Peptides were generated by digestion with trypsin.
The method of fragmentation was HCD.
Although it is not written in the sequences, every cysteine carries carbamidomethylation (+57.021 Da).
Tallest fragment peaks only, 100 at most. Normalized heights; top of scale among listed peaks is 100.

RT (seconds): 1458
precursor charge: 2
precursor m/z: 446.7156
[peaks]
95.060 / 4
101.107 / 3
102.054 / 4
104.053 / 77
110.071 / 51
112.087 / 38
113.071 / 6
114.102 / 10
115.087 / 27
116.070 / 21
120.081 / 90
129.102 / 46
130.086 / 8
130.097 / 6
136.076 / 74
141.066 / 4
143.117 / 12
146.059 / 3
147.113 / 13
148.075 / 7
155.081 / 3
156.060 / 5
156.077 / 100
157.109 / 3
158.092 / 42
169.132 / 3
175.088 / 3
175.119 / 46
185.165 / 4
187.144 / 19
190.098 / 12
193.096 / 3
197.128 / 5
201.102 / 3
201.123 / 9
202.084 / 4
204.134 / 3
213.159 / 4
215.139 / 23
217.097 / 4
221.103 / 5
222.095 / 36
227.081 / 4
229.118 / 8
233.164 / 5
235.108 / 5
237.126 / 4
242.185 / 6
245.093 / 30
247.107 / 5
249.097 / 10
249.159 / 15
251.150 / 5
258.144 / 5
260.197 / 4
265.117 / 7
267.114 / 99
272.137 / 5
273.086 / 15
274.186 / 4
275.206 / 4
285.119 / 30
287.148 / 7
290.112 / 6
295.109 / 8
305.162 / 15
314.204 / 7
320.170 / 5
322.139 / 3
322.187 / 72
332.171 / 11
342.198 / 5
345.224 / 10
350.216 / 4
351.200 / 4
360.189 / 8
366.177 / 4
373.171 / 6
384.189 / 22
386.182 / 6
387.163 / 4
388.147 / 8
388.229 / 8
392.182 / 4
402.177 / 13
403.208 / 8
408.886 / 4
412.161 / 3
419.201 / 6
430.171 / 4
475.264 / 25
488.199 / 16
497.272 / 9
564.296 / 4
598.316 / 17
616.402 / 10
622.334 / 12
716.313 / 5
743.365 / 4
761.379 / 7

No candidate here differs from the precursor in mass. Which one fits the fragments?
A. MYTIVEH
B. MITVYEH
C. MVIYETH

Which one? A, MYTIVEH.

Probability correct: 0.99
Peaks accounted for: E immonium at 102.05; M immonium at 104.05; H immonium at 110.07; Y immonium at 136.08; y1 at 156.08; a2 at 267.11; y2 at 285.12; b2 at 295.11; y3-H2O at 366.18; y3 at 384.19; y4 at 497.27; y5 at 598.32; y6-H2O at 743.37; y6 at 761.38